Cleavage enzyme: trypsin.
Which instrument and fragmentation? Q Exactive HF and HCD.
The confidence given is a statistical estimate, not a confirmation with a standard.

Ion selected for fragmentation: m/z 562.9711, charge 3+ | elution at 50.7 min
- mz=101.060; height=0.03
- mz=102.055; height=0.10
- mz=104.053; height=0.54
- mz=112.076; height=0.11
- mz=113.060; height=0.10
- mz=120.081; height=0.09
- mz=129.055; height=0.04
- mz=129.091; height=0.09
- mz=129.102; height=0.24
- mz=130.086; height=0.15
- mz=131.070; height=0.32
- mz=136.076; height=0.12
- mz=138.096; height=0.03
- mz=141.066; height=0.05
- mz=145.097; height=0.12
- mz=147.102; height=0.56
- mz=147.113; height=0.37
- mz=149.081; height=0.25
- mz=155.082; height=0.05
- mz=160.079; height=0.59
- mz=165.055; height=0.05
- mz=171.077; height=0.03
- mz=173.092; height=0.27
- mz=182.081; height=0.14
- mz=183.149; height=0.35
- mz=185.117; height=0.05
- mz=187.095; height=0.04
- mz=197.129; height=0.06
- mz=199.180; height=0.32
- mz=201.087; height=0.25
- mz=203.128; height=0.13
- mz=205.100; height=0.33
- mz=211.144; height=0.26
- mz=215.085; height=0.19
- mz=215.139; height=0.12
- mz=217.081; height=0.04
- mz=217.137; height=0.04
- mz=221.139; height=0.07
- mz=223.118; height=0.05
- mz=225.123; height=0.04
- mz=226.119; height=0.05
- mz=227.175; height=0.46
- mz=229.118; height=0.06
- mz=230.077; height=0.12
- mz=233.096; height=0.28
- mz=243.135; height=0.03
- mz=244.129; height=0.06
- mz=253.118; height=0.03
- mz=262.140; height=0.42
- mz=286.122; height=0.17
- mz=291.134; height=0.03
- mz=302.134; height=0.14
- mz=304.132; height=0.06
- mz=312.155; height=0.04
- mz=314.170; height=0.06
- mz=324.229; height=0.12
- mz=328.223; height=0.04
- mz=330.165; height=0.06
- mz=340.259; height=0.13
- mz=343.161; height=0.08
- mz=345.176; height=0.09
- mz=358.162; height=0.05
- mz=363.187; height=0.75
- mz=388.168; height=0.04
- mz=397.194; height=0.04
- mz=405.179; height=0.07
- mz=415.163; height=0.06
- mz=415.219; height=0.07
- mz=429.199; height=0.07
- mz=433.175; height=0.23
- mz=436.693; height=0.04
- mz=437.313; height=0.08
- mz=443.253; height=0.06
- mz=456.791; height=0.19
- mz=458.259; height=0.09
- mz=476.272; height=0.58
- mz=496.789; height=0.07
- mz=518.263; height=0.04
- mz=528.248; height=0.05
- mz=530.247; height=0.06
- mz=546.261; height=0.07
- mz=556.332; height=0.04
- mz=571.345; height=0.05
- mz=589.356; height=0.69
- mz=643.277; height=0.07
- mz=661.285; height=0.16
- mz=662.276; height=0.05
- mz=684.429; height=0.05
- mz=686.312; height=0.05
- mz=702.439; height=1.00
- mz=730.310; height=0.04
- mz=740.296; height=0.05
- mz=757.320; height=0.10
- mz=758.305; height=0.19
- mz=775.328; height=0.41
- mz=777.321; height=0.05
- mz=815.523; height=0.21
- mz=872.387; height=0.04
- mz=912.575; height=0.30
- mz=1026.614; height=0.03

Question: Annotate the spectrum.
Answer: y1 +K 147.113; y2 +D 262.140; y3 +T 363.187; y4 +L 476.272; y5 +L 589.356; y6 +I 702.439; y7 +L 815.523; y8 +P 912.575; y8++ 456.791; y9 +N 1026.614; b2 +MT 233.096; b3 +A 304.132; b4 +E 433.175; b5 +L 546.261; b6 +D 661.285; b7 +N 775.328; b8 +P 872.387; y1-H2O 129.102; y1-NH3 130.086; y2-H2O 244.129; y3-H2O 345.176; y3-H2O++ 173.092; y4-H2O 458.259; y5-H2O 571.345; y6-H2O 684.429; b2-H2O 215.085; b3-H2O 286.122; b4-H2O 415.163; b5-H2O 528.248; b6-H2O 643.277; b7-H2O 757.320; b7-NH3 758.305; a2 205.100; a4 405.179; a5 518.263; int PL-CO 183.149; int LT-H2O 197.129; int LI-CO 199.180; int AE 201.087; int PL 211.144; int LT 215.139; int TD 217.081; int EL-H2O 225.123; int LI 227.175; int LD 229.118; int DN 230.077; int EL 243.135; int TAE 302.134; int LTD-H2O 312.155; int AEL 314.170; int PLI 324.229; int LLT 328.223; int LTD 330.165; int LIL 340.259; int LDN 343.161; int ELD 358.162; int TAEL 415.219; int AELD 429.199; int PLIL 437.313; int LLTD 443.253; imm. E 102.055; imm. M 104.053

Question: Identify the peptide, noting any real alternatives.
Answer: MTAELDNPLILLTDK
Reliability: 0.99

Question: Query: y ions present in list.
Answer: y1, y2, y3, y4, y5, y6, y7, y8 and y9.

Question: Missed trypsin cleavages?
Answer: Count: 0.

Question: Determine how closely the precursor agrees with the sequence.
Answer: The error is +0.3 ppm, given a calculated m/z of 562.9709.

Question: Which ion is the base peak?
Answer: What appears at m/z 702.439 is y6, namely the last 6 residues (ILLTDK), charge 1+.